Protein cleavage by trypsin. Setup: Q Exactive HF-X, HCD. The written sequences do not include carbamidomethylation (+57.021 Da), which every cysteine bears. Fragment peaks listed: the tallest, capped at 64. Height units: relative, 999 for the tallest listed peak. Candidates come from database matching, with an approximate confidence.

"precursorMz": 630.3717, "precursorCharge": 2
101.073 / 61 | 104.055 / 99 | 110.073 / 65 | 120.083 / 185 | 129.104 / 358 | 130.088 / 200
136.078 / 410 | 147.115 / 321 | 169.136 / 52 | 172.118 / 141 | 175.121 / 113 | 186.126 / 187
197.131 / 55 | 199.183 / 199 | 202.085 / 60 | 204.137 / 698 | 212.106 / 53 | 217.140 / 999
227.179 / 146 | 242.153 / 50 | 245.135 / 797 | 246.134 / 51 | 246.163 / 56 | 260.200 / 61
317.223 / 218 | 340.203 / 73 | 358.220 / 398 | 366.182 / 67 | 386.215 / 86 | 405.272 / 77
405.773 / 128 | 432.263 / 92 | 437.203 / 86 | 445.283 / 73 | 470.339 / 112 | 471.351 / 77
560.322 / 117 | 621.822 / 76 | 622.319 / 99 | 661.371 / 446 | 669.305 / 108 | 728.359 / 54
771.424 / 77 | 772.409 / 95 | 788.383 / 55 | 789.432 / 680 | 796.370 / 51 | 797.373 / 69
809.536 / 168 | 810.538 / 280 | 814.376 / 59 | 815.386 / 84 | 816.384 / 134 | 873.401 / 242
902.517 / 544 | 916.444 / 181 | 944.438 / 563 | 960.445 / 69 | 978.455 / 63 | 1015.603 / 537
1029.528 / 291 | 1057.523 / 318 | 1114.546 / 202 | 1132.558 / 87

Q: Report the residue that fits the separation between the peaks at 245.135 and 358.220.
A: The separation is 113.085, consistent with leucine or isoleucine (L/I) at residue mass 113.084.

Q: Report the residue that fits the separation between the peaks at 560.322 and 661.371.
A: Observed difference: 101.049. Matching residue: threonine (T). Residue mass: 101.048.

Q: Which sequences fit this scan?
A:
- MILLQTQSVAR - 99%

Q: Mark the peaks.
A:
- Q immonium, 101.073
- M immonium, 104.055
- y1, 175.121
- int(IL-CO), 199.183
- a2, 217.140
- int(IL), 227.179
- int(LQ), 242.153
- b2, 245.135
- b3, 358.220
- y7-H2O²⁺, 386.215
- y4, 432.263
- y5, 560.322
- y6, 661.371
- y7-H2O, 771.424
- y7-NH3, 772.409
- y7, 789.432
- y8, 902.517
- y9, 1015.603
Further peaks fit a co-eluting peptide: RDFSYFGALGK, charge 2, m/z 630.83; its peaks: y1 147.115, y2 204.137, y3 317.223, y5 445.283, b5 669.305, b6 816.384, b7 873.401, b8 944.438, b9 1057.523, b10 1114.546